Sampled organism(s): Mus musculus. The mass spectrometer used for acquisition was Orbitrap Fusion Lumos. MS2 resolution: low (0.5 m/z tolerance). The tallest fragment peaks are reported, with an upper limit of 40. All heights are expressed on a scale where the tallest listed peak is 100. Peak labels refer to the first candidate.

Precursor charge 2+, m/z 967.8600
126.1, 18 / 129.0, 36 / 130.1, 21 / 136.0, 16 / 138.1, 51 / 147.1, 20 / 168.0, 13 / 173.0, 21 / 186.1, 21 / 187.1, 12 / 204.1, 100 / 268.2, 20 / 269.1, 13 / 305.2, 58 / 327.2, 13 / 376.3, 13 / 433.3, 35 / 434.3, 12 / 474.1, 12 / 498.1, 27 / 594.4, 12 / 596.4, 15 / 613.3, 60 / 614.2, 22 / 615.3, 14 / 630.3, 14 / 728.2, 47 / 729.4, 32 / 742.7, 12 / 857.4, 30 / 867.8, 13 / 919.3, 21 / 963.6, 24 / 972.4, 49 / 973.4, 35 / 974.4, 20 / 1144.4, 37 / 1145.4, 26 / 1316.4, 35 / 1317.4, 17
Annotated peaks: y1 at 147.1 | y2 at 204.1 | y3 at 305.2 | y4 at 376.3 | y5 at 433.3 | y11 at 963.6 | b2 at 268.2 | b4 at 498.1 | b5 at 613.3 | b6 at 728.2 | b7 at 857.4 | b8 at 972.4 | b10 at 1144.4 | b12 at 1316.4 | y2-H2O at 186.1 | y5 isotope at 434.3 | b5 isotope at 614.2 | b8 isotope at 973.4 | b10 isotope at 1145.4 | b12 isotope at 1317.4
Possible sequences:
1. (-18.01)-ERDDDDEDGDGDADGATGK (99%)
Modified residues: dehydration on the N-terminus; Elemental formula: C72H107N23O40; Monoisotopic mass: 1933.7046 Da; Bond coverage: 13 of 18; Protein match: Methionine aminopeptidase 2 (Metap2, O08663); Residues: 80-98; Taxon: Mus musculus; Measured neutral mass: 1933.705 Da; Order taken from the database: E1-R2, G9-D10, G11-D12, A13-D14